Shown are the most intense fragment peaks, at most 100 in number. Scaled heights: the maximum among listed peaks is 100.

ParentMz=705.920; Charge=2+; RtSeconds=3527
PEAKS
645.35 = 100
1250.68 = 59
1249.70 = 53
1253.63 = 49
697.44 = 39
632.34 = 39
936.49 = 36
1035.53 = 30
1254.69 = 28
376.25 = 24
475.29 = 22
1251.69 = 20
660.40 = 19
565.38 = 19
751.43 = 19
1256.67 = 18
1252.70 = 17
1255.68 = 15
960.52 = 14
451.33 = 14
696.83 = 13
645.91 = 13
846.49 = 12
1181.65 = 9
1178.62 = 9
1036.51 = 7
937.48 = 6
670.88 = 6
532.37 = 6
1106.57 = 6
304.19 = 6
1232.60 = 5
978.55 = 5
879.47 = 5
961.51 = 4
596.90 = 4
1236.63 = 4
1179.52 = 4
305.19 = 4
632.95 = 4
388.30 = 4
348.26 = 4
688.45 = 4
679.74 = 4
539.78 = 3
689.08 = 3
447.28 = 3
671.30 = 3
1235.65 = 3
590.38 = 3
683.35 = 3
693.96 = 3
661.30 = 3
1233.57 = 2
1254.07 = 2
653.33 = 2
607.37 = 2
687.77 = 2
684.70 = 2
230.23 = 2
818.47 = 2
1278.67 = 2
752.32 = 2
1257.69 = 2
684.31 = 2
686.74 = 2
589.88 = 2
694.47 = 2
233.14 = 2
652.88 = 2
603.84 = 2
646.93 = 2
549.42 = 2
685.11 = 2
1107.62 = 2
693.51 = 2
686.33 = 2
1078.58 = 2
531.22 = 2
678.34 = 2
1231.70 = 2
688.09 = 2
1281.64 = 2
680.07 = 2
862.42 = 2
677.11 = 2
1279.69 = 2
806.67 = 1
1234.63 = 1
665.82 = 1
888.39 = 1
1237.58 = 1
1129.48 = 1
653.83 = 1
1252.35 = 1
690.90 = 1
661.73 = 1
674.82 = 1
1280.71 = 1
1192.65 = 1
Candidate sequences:
#1 [TMTpro]-AVGQWNK[TMTpro] 99%
Modifications: a TMTpro tag on the N-terminus and a TMTpro tag on K7
Monoisotopic mass: 1409.8276 Da
Intensity explained: 30%
Bonds covered: 6 of 6
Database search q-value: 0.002
Protein: Secreted protein (KY5_5677c, A0A291QGY2)
Residues: 61-67
Precursor neutral mass: 1409.825 Da
Annotation: a1+ (348.26), b1+ (376.25), a2+ (447.28), y1+ (451.33), b2+ (475.29), b3+ (532.37), y2+ (565.38), b4+ (660.40), b4+ iso1 (661.30), precursor-H2O++ (696.83), y3+ (751.43), y3+ iso1 (752.32), a5+ (818.47), b5+ (846.49), y4+ (879.47), y5+ (936.49), y5+ iso1 (937.48), b6+ (960.52), b6+ iso1 (961.51), y6+ (1035.53), y6+ iso1 (1036.51)

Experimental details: Source organism: Streptomyces formicae. Experimental condition: material: whole-cell biomass; medium: SFM agar; time: 5 days growth. Proteolysis: trypsin. Instrument: Orbitrap Eclipse; fragmentation: CID. MS2 resolution: low (0.5 m/z tolerance).